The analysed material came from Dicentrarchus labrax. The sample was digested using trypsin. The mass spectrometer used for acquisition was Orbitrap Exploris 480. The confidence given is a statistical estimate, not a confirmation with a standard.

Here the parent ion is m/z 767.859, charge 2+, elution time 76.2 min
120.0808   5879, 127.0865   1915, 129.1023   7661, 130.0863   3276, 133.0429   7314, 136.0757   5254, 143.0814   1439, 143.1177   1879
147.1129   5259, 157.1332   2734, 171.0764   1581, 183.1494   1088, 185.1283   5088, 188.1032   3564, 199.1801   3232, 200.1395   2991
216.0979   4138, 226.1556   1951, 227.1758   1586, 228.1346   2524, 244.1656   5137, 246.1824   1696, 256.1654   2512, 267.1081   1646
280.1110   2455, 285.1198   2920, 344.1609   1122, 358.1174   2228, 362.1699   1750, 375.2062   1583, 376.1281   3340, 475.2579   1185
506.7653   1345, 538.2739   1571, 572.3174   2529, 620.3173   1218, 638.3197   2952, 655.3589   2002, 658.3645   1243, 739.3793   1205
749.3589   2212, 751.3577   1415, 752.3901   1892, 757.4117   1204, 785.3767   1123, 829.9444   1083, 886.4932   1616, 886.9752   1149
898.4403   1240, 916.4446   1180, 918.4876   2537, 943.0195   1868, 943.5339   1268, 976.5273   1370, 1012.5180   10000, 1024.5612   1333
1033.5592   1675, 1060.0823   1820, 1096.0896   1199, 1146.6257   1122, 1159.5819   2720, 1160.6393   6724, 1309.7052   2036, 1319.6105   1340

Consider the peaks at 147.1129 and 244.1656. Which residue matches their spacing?
They sit 97.0527 apart, and that matches proline (P) (residue mass 97.0528).

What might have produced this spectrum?
NTC[+57.0215]FPYTIYMPK
Probability: 99%

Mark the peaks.
immonium F: 120.0808
y1-H2O: 129.1023
y1-NH3: 130.0863
immonium C(cam): 133.0429
immonium Y: 136.0757
y1: 147.1129
a2: 188.1032
b2: 216.0979
y2-H2O: 226.1556
y2: 244.1656
int PYT-H2O: 344.1609
b3-H2O: 358.1174
int PYT: 362.1699
y3: 375.2062
b3: 376.1281
int PYTI: 475.2579
y8²⁺: 506.7653
y4: 538.2739
int PYTIY: 638.3197
y7-NH3: 898.4403
y8: 1012.5180
y9: 1159.5819
y10: 1319.6105

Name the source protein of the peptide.
VWFA domain-containing protein (A0A8P4KMT6), residues 707 to 718 (not unique: other genes encoding it, 1).

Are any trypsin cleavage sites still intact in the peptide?
Missed cleavages: none.

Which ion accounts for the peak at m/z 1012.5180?
The peak at m/z 1012.5180 is the ion y8, which here means the last 8 residues (PYTIYMPK), charge 1+.

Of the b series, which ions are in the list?
b2 and b3.